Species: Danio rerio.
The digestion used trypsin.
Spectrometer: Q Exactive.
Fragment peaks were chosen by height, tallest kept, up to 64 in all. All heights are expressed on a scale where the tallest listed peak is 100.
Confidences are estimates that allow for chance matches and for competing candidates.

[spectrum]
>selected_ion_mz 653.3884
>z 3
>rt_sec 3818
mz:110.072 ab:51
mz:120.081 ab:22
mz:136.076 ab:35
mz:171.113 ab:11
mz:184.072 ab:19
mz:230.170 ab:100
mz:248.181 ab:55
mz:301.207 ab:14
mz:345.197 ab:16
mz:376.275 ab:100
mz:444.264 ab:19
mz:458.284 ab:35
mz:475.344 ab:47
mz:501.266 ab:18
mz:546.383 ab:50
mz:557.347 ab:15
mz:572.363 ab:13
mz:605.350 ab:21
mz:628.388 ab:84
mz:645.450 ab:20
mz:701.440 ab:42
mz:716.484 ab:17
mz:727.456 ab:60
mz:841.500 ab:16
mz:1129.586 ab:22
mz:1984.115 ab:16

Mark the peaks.
y1+ +K[TMT6plex] 376.275
y2+ +V 475.344
y3+ +A 546.383
y4+ +V 645.450
y5+ +A 716.484
b2+ +[TMT6plex]-VD 444.264
b3+ +L 557.347
b4+ +A 628.388
b5+ +V 727.456
b6+ +N 841.500
b9+ +C[Carbamidomethyl]AG 1129.586
int AV 171.113
tag ion 230.170

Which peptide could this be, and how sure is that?
[TMT6plex]-VDLAVNC[Carbamidomethyl]AGIAVAVK[TMT6plex] - 98%

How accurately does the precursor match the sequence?
The computed m/z is 653.3885; the error is therefore -0.1 ppm.